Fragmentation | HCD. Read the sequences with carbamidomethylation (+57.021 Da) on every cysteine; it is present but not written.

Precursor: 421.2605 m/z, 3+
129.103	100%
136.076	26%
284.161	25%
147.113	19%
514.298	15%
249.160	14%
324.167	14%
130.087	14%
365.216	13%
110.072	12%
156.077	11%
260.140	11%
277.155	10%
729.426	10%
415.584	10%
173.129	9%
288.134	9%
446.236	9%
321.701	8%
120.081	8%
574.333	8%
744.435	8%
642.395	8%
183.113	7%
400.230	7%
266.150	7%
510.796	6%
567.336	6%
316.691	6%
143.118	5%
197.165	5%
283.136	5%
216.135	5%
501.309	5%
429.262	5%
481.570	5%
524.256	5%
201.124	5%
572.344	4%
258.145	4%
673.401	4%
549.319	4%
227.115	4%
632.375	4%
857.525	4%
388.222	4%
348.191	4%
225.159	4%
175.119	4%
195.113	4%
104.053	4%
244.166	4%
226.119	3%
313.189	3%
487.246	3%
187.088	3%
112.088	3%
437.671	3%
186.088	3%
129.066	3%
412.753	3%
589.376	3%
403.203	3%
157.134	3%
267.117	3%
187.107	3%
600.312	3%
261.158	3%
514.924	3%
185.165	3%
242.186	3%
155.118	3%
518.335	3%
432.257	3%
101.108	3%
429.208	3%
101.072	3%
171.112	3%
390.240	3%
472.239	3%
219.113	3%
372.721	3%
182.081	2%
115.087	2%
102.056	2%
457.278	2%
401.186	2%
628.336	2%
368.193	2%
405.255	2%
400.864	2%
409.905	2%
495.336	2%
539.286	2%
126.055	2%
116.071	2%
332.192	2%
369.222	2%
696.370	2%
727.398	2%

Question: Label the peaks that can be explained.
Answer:
a1: 101.108
y1-18: 129.103
y1-17: 130.087
imm(Y): 136.076
y1: 147.113
b2-17: 225.159
b2: 242.186
y2: 261.158
y3: 332.192
int YLA: 348.191
y7(2+): 372.721
b3-17: 388.222
int LYL: 390.240
b3: 405.255
precursor-17(3+): 415.584
y4-17: 429.208
y8(2+): 429.262
y4: 446.236
b8-17(2+): 457.278
b9(2+): 501.309
y9(2+): 510.796
b4: 518.335
b10-18(2+): 549.319
y10(2+): 567.336
b5-17: 572.344
y5: 574.333
b5: 589.376
y6: 673.401
y7-17: 727.398
y7: 744.435
y8: 857.525

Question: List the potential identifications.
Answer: KLYLAVKNANK [almost certain]

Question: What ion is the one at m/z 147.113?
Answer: The peak at m/z 147.113 comes from y1, that is, the last residue (K), charge 1+.